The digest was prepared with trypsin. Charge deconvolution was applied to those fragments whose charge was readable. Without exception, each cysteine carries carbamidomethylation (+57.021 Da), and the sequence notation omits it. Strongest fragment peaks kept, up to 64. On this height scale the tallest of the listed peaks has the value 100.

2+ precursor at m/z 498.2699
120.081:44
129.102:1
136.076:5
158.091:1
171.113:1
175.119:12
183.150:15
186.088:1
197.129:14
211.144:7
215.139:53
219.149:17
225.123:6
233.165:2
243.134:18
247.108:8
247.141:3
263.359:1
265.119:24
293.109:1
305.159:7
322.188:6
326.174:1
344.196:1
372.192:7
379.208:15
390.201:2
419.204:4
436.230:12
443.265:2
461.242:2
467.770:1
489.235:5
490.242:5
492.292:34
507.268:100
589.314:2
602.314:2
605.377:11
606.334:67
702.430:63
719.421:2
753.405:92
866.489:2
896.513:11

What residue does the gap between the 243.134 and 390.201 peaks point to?
Between the peaks lies a gap of 147.067, matching phenylalanine (F), for which the residue mass is 147.068.

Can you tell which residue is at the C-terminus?
That is arginine (R).

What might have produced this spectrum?
ELFVANFR (confidence 99%)

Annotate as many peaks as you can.
ion	m/z
immonium F	120.081
y1-NH3	158.091
internal-VA	171.113
y1	175.119
internal-AN	186.088
a2	215.139
b2-H2O	225.123
b2	243.134
y2-NH3	305.159
y2	322.188
b3-H2O	372.192
b3	390.201
y3-NH3	419.204
y3	436.230
y4-NH3	490.242
y4	507.268
y5-NH3	589.314
y5	606.334
y6	753.405
y7	866.489

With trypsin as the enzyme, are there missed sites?
None were missed.

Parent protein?
Uncharacterized protein LOC118280609 (LOC118280609, A0A9R0DXK1, Spodoptera frugiperda), residues 1243 to 1250 (not unique: other genes encoding it, 2).

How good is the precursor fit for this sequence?
Referenced to the computed m/z of 498.2691, the error is +1.6 ppm.